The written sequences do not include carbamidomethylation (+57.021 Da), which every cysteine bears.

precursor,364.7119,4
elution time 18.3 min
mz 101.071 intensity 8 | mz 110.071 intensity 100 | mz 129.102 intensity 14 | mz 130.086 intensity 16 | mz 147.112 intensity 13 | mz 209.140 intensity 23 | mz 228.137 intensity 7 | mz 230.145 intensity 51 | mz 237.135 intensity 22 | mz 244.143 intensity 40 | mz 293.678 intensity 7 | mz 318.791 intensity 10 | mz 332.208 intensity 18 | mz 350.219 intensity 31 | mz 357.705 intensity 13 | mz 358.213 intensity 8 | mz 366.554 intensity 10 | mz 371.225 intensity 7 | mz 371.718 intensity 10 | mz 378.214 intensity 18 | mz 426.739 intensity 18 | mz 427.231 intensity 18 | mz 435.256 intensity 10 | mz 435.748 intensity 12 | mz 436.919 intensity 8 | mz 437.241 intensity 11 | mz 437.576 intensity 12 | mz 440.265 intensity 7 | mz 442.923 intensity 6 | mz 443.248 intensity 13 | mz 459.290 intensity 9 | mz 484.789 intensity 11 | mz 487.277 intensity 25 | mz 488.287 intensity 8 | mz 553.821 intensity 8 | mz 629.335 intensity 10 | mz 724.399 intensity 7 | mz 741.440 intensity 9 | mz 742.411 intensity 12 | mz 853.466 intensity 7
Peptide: HVLHVQLNRPNK isolated at M+1
Confidence: weak
Close rivals: HVLHVQLN[Deamidated]RPNK, very weak; HVLHVQLNRPN[Deamidated]K, very weak
Species: Homo sapiens
Precursor neutral mass: 1454.818 Da (M+1 peak)
Ions assigned (top candidate): 101.071 -> immonium Q | 110.071 -> immonium H | 129.102 -> y1-H2O | 130.086 -> y1-NH3 | 147.112 -> y1 | 209.140 -> a2 | 228.137 -> int(VQ) | 237.135 -> b2 | 244.143 -> b4²⁺ | 293.678 -> b5²⁺ | 332.208 -> b3-H2O | 350.219 -> b3 | 357.705 -> b6²⁺ | 358.213 -> y3 | 366.554 -> b9³⁺ | 371.225 -> y6²⁺ | 426.739 -> y7-NH3²⁺ | 435.256 -> y7²⁺ | 436.919 -> b11³⁺ | 484.789 -> y8²⁺ | 487.277 -> b4 | 724.399 -> y6-NH3 | 741.440 -> y6

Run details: Sampled organism(s): Homo sapiens. Enzymatic digestion was performed using trypsin. The peptide ions were fragmented by HCD.